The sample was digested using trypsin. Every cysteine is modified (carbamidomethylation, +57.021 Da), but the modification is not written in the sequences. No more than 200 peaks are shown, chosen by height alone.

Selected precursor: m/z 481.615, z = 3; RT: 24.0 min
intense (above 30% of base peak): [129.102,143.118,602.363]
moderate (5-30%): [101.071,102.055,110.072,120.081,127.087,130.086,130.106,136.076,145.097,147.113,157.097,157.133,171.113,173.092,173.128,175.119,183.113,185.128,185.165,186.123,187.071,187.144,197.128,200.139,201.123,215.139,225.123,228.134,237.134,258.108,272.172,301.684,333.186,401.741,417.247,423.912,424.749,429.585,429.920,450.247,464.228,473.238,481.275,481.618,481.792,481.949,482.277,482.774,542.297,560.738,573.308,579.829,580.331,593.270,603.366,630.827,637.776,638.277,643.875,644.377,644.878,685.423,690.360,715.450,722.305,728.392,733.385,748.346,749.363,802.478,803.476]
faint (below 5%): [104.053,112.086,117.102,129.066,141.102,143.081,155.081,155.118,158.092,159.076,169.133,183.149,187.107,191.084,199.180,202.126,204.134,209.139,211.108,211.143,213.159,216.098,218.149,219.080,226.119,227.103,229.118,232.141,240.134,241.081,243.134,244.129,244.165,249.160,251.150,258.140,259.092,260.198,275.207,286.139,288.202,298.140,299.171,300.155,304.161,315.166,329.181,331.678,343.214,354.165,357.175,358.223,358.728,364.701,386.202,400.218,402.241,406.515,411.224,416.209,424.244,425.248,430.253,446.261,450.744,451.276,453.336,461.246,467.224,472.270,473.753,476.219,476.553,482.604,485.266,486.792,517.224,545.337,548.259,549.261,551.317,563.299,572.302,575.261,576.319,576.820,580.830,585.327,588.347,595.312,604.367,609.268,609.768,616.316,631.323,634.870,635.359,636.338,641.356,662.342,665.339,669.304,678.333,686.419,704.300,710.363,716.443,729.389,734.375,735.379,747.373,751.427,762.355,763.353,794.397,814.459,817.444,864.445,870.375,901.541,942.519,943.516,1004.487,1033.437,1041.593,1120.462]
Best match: GVKGEAVSIGKLER
Certainty: 99%
Next best: none
Mods: none | Chemical formula: C62H111N19O20 | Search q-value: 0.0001
Peak identities: 102.055: imm. E | 112.086: imm. R-NH3 | 129.102: a2 | 130.106: a2+i | 157.097: b2 | 158.092: y1-NH3 | 175.119: y1 | 258.108: internal GEA | 300.155: internal EAV | 301.684: y5^2 | 304.161: y2 | 315.166: internal KGE | 357.175: internal GEAV | 358.223: y6^2 | 358.728: y6^2+i | 364.701: b8^2 | 386.202: internal KGEA | 400.218: y3-NH3 | 401.741: y7^2 | 402.241: y7^2+i | 417.247: y3 | 429.585: y12^3 | 429.920: y12^3+i | 430.253: y12^3+2i | 451.276: y8^2 | 481.618: precursor^3 | 481.949: precursor^3+i | 486.792: y9^2 | 542.297: b6 | 545.337: y4 | 551.317: y10^2 | 579.829: y11^2 | 580.331: y11^2+i | 580.830: y11^2+2i | 585.327: y5-NH3 | 602.363: y5 | 603.366: y5+i | 604.367: y5+2i | 634.870: b13^2 | 635.359: y12-NH3^2 | 641.356: b7 | 643.875: y12^2 | 644.377: y12^2+i | 644.878: y12^2+2i | 715.450: y6 | 728.392: b8 | 729.389: b8+i | 802.478: y7 | 803.476: y7+i | 901.541: y8